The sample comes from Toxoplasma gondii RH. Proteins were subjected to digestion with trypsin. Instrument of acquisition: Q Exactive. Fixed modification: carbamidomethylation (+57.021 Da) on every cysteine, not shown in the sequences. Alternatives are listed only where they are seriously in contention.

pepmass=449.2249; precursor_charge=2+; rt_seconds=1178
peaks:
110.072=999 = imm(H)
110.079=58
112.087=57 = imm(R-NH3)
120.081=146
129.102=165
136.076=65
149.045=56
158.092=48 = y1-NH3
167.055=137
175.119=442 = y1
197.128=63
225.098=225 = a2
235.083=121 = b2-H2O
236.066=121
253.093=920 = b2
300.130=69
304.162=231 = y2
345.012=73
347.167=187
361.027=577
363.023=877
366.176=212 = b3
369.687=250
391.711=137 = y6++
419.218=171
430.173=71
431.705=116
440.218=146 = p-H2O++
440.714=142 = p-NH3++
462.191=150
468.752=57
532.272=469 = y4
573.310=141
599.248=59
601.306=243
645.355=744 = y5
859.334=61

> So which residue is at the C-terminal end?
Arginine (R)

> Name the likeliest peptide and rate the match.
DHLVEER (0.99)

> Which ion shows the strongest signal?
m/z 110.072 corresponds to imm(H), i.e. the immonium ion of histidine.

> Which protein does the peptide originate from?
Alveolin domain containing intermediate filament IMC14 (BN1205_073840, V4YVB5), residues 62 to 68.